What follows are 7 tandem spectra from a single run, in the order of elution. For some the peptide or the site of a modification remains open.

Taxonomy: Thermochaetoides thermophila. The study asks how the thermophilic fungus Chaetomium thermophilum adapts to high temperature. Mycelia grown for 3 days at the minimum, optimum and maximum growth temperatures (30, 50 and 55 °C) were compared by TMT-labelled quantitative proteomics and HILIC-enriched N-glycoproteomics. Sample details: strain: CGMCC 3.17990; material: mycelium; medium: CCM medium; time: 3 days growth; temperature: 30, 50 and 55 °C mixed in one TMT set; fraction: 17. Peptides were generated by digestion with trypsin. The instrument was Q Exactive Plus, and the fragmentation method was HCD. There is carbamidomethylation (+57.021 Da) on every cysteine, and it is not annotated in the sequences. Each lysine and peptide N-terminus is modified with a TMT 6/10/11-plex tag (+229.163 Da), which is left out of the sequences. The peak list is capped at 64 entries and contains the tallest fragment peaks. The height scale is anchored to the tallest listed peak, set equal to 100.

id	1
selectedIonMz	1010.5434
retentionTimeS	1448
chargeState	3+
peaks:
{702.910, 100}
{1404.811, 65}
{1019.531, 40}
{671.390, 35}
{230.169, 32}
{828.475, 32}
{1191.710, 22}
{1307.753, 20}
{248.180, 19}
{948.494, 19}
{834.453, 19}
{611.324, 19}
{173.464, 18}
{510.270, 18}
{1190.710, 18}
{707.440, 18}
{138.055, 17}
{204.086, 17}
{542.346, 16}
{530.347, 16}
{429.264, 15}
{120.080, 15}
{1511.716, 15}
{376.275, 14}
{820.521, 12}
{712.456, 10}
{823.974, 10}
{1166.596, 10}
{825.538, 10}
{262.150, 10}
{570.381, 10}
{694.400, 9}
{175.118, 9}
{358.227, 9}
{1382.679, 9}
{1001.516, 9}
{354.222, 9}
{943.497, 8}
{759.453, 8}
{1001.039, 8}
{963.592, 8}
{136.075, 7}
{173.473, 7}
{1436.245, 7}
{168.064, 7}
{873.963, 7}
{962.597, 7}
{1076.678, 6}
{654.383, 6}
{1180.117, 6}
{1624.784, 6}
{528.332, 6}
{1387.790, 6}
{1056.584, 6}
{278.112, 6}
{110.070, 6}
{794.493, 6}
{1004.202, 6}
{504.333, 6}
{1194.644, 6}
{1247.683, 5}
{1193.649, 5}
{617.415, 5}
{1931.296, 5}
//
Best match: QAIEYNAFTDEIPPIKEPTHTR selected as M+1 (confident, 99%)
Fragment assignments: 175.118 is y1, 611.324 is y5, 1307.753 is y9, 654.383 is y9²⁺, 1404.811 is y10, 702.910 is y10²⁺, 759.453 is y11²⁺, 823.974 is y12²⁺, 358.227 is b1, 429.264 is b2, 542.346 is b3, 671.390 is b4, 834.453 is b5, 948.494 is b6, 1019.531 is b7, 1166.596 is b8, 1382.679 is b10, 1511.716 is b11, 1387.790 is y10-NH3, 694.400 is y10-NH3²⁺, 1001.516 is b7-H2O, 1004.202 is precursor-H2O³⁺, 278.112 is YN internal, 794.493 is PPIKE internal, 110.070 is immonium H, 120.080 is immonium F, 136.075 is immonium Y, 230.169 is intact tag

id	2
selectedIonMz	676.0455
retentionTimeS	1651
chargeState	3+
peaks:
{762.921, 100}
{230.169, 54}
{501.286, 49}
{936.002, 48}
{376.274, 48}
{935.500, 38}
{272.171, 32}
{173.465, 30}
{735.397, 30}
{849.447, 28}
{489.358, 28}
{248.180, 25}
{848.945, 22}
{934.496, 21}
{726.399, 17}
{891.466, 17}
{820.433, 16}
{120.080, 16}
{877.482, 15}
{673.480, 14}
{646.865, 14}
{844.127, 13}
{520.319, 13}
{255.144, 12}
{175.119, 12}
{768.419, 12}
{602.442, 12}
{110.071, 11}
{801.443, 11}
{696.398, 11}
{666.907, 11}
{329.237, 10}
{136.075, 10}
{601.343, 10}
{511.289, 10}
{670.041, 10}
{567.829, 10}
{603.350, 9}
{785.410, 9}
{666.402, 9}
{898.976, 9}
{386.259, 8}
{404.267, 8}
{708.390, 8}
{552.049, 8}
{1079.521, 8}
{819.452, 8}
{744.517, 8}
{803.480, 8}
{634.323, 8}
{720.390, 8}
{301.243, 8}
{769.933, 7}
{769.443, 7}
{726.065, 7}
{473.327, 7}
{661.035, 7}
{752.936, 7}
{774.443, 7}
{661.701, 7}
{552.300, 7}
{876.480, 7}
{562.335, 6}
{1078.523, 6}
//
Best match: AFNTGVGM(ox)VVAVAADK selected as M+2 (unlikely, 30%)
Fragment assignments: 376.274 is y1, 562.335 is y3, 803.480 is y6, 603.350 is y10²⁺, 720.390 is b5, 819.452 is b6, 876.480 is b7, 801.443 is b6-H2O, 120.080 is immonium F, 230.169 is intact tag, 877.482 is b7+i

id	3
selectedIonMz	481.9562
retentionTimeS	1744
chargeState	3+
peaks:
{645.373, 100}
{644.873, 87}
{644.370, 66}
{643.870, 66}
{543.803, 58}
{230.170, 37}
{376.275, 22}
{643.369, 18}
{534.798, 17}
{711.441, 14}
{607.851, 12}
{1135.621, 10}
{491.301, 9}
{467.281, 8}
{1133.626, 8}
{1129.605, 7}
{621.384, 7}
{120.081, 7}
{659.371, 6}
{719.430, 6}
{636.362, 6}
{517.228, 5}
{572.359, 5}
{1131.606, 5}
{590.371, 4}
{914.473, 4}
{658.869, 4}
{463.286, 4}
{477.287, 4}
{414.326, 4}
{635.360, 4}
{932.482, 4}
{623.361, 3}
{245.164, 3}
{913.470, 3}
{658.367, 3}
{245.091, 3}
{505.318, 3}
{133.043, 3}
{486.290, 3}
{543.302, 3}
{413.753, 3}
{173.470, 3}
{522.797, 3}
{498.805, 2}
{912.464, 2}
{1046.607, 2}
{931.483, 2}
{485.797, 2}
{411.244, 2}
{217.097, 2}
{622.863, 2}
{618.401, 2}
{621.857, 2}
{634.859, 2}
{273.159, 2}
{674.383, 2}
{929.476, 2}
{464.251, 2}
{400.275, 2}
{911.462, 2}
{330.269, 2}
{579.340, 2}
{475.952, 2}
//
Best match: unknown

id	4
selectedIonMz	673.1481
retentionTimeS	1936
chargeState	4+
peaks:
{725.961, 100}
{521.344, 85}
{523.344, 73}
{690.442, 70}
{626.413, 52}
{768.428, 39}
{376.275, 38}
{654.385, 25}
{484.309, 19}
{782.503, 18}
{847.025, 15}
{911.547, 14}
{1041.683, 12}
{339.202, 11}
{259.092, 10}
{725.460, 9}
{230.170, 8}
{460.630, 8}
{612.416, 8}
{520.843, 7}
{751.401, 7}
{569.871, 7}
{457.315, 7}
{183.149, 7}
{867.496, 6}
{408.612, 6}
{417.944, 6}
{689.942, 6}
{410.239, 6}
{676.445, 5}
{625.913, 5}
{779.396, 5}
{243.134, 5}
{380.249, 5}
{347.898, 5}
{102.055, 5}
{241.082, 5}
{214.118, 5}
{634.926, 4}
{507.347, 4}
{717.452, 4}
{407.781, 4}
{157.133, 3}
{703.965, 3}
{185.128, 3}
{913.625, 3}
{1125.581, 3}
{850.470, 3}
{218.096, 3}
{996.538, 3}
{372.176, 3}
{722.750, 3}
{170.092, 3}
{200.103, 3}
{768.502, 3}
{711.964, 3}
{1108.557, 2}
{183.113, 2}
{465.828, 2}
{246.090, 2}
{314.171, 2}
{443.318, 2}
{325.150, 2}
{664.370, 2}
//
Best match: KLNVQPIQAIEEVNMFK selected as M+1 (confident, 99%)
Fragment assignments: 376.275 is y1, 523.344 is y2, 654.385 is y3, 768.428 is y4, 867.496 is y5, 996.538 is y6, 1125.581 is y7, 407.781 is b3²⁺, 913.625 is b4, 457.315 is b4²⁺, 1041.683 is b5, 521.344 is b5²⁺, 569.871 is b6²⁺, 626.413 is b7²⁺, 690.442 is b8²⁺, 725.961 is b9²⁺, 782.503 is b10²⁺, 847.025 is b11²⁺, 911.547 is b12²⁺, 751.401 is y4-NH3, 850.470 is y5-NH3, 1108.557 is y7-NH3, 717.452 is b9-NH3²⁺, 157.133 is AI-CO internal, 185.128 is AI internal, 200.103 is QA internal, 214.118 is NV internal, 218.096 is NM-CO internal, 241.082 is EE-H2O internal, 243.134 is IE internal, 246.090 is NM internal, 259.092 is EE internal, 314.171 is AIE internal, 339.202 is QPI internal, 372.176 is IEE internal, 410.239 is PIQA internal, 102.055 is immonium E, 230.170 is intact tag

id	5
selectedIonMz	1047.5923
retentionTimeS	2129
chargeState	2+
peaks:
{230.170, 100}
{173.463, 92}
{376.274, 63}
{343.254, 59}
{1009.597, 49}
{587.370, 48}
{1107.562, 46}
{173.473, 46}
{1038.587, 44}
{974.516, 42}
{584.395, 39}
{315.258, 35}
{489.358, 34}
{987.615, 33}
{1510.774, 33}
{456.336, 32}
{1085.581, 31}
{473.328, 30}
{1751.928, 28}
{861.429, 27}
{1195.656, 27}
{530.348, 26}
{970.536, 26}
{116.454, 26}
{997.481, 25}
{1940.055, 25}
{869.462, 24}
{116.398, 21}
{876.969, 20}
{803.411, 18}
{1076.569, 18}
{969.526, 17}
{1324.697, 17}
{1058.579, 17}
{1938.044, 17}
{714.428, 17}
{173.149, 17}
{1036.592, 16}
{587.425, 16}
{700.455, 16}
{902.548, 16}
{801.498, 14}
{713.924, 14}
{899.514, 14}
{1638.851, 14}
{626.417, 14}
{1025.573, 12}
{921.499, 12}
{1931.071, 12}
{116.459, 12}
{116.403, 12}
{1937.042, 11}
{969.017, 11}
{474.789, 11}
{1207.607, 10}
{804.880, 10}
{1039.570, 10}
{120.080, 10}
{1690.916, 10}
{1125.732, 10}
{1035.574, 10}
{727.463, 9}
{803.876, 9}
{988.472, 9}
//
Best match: ILQWEADFLTHLK and a sodium ion in place of a proton (+21.982 Da), position not fixed by the fragments (probable, 90%)
Fragment assignments: 376.274 is y1, 489.358 is y2, 626.417 is y3, 727.463 is y4, 987.615 is y6, 1195.656 is y8, 1324.697 is y9, 1510.774 is y10, 1638.851 is y11, 1751.928 is y12, 343.254 is b1, 456.336 is b2, 584.395 is b3, 899.514 is b5, 1107.562 is b7, 803.411 is b11²⁺, 315.258 is a1, 1038.587 is precursor-H2O²⁺, 120.080 is immonium F, 230.170 is intact tag

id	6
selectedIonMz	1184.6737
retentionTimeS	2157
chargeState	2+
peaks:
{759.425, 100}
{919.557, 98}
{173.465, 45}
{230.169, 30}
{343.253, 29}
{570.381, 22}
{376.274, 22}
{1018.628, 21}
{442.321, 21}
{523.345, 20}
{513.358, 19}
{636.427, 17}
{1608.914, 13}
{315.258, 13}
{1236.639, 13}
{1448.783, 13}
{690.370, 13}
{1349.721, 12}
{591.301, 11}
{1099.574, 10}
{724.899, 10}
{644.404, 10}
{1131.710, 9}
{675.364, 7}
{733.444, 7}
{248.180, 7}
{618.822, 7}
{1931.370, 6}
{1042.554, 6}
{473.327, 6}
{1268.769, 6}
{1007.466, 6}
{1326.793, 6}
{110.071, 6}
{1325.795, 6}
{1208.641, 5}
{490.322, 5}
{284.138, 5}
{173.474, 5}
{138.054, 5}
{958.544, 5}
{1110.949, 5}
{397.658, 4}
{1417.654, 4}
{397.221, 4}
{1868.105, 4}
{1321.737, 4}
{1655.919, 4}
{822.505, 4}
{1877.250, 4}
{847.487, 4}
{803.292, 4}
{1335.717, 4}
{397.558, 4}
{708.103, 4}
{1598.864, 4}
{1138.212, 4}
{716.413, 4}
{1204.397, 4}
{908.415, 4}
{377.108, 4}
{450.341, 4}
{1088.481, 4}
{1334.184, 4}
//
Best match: IVAMDPWGHLVPWIFK selected as M+1 (confident, 99%)
Fragment assignments: 376.274 is y1, 523.345 is y2, 636.427 is y3, 822.505 is y4, 919.557 is y5, 1018.628 is y6, 1131.710 is y7, 1268.769 is y8, 1325.795 is y9, 1608.914 is y11, 343.253 is b1, 442.321 is b2, 513.358 is b3, 644.404 is b4, 759.425 is b5, 1042.554 is b7, 1099.574 is b8, 1236.639 is b9, 618.822 is b9²⁺, 1349.721 is b10, 675.364 is b10²⁺, 1448.783 is b11, 724.899 is b11²⁺, 315.258 is a1, 1208.641 is a9, 284.138 is PW internal, 397.221 is PWI internal, 591.301 is PWGHL internal, 690.370 is PWGHLV internal, 110.071 is immonium H, 230.169 is intact tag, 1326.793 is y9+i

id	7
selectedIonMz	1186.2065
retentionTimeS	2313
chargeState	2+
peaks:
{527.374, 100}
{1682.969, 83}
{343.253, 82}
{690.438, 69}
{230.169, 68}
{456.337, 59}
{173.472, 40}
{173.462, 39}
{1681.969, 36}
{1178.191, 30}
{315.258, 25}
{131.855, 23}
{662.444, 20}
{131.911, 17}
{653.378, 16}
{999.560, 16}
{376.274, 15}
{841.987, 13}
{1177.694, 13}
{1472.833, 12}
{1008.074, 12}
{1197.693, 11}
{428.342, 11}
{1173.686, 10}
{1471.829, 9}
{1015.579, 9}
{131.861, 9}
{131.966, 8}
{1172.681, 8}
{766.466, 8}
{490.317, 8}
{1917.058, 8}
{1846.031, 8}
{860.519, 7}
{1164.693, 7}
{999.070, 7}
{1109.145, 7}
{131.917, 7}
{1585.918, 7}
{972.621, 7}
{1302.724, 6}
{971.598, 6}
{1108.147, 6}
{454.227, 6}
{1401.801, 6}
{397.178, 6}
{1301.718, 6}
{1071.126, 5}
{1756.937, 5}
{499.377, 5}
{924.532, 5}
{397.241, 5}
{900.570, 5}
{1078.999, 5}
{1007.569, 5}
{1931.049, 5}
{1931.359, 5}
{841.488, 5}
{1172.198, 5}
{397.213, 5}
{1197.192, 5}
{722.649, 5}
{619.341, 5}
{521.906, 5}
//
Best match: LIAYPIAVEALSLIYNK + a sodium ion in place of a proton (+21.982 Da) (site open) (probable, 90%)
Fragment assignments: 376.274 is y1, 490.317 is y2, 653.378 is y3, 766.466 is y4, 1301.718 is y9, 1471.829 is y11, 1681.969 is y13, 841.488 is y13²⁺, 343.253 is b1, 456.337 is b2, 527.374 is b3, 690.438 is b4, 900.570 is b6, 971.598 is b7, 315.258 is a1, 428.342 is a2, 499.377 is a3, 662.444 is a4, 1177.694 is precursor-NH3²⁺, 230.169 is intact tag, 1178.191 is precursor-NH3²⁺+i, 1302.724 is y9+i, 1472.833 is y11+i